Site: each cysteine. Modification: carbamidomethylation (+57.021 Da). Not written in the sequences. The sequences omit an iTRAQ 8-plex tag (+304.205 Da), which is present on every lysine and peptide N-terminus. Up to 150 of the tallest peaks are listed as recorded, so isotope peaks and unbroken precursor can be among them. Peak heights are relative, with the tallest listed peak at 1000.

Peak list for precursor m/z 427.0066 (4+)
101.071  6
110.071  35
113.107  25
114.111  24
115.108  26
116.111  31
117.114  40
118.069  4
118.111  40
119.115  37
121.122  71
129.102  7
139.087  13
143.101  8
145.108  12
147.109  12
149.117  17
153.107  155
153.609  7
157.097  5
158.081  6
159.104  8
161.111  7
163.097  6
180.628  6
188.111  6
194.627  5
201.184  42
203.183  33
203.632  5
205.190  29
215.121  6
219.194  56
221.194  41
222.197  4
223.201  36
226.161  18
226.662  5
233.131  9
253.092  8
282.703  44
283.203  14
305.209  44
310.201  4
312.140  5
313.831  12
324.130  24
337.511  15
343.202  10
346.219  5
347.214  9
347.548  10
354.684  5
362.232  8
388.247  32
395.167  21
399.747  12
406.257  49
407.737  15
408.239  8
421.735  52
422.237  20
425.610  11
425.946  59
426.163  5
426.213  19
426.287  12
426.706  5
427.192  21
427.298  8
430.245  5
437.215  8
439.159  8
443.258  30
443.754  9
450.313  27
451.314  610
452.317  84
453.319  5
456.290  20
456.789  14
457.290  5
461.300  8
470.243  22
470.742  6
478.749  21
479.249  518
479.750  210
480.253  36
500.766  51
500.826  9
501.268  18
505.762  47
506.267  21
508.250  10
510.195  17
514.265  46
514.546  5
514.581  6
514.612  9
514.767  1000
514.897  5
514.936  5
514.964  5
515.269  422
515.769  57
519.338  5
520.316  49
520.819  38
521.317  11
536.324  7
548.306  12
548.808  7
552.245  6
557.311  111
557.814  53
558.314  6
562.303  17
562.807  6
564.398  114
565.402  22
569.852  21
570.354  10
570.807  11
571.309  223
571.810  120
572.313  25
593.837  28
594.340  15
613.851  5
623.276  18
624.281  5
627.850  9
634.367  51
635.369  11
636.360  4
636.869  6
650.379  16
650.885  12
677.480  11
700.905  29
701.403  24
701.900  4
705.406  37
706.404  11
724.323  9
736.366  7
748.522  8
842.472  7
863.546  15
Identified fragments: 451.314 y_1 | 226.161 y_1(2+) | 564.398 y_2 | 282.703 y_2(2+) | 677.480 y_3 | 748.522 y_4 | 863.546 y_5 | 536.324 y_7(2+) | 593.837 y_8(2+) | 650.379 y_9(2+) | 406.257 b_1 | 519.338 b_2 | 634.367 b_3 | 705.406 b_4 | 421.735 b_5(2+) | 479.249 b_6(2+) | 514.767 b_7(2+) | 571.309 b_8(2+) | 627.850 b_9(2+) | 470.243 b_6-H2O(2+) | 505.762 b_7-H2O(2+) | 562.303 b_8-H2O(2+) | 253.092 int(HD) | 324.130 int(DAH) | 395.167 int(AHDA) | 437.215 int(IDAH) | 110.071 immonium H | 305.209 tag ion | 113.107 tag reporter | 114.111 tag reporter | 115.108 tag reporter | 116.111 tag reporter | 117.114 tag reporter | 118.111 tag reporter | 119.115 tag reporter | 121.122 tag reporter | 226.662 y_1(2+) M+1 | 283.203 y_2(2+) M+1 | 422.237 b_5(2+) M+1 | 452.317 y_1 M+1 | 453.319 y_1 M+2 | 470.742 b_6-H2O(2+) M+1 | 479.750 b_6(2+) M+1 | 480.253 b_6(2+) M+2 | 506.267 b_7-H2O(2+) M+1 | 562.807 b_8-H2O(2+) M+1 | 565.402 y_2 M+1 | 571.810 b_8(2+) M+1 | 572.313 b_8(2+) M+2 | 594.340 y_8(2+) M+1 | 635.369 b_3 M+1 | 650.885 y_9(2+) M+1 | 706.404 b_4 M+1
Candidate peptides:
1. TIDAHDALLK (0.99)
Molecular formula: C62[13C]14H129N19[15N]2O22
Precursor error: -3.4 ppm
Explained intensity: 65%
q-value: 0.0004
Protein: Protein fucoxanthin chlorophyll a/c protein (PTTT1_LOCUS15975, A0A8J9X5E0)
Location: 105-114
Neutral mass: 1703.997 Da

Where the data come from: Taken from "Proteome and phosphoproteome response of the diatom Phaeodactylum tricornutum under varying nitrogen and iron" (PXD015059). The sample was sourced from Phaeodactylum tricornutum. Sample details: material: cells. The protein sample was treated with trypsin for digestion. Instrument used: LTQ Orbitrap Velos.